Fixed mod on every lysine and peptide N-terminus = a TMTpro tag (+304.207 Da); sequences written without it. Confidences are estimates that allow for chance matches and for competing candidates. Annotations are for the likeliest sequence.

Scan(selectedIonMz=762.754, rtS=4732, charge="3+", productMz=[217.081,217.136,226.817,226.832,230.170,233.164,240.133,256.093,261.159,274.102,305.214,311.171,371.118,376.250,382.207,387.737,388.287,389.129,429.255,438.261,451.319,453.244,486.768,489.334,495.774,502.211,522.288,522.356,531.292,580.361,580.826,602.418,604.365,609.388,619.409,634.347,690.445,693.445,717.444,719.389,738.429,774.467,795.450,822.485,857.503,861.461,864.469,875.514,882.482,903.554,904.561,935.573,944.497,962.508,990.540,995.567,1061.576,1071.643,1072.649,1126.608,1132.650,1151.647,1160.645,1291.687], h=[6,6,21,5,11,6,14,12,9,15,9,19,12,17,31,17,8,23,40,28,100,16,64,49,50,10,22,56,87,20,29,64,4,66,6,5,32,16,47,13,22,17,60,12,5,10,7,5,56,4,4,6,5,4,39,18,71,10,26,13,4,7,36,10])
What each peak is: y1 +K = 451.319; y2 +A = 522.356; y3 +S = 609.388; y4 +E = 738.429; y5 +G = 795.450; y6 +S = 882.482; y7 +L = 995.567; y8 +M = 1126.608; b1 +A = 376.250; b2 +I = 489.334; b3 +L = 602.418; b4 +D = 717.444; b5 +G = 774.467; b6 +T = 875.514; b7 +D = 990.540; b8 +A = 1061.576; b9 +V = 1160.645; b10 +M = 1291.687; y6-H2O = 864.469; b6-H2O = 857.503; a9 = 1132.650; internal TD = 217.081; internal DGT-H2O = 256.093; internal DGT = 274.102; internal DGTD = 389.129; whole tag = 305.214
Match: AILDGTDAVMLSGESAK [99%]
Modified residues: only the fixed ones
Elemental formula: C86[13C]14H170N20[15N]4O33S
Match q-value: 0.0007
Observed mass: 2285.240 Da
Order taken from the database: none

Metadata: Cleavage enzyme: trypsin. Spectrometer: Orbitrap Fusion Lumos.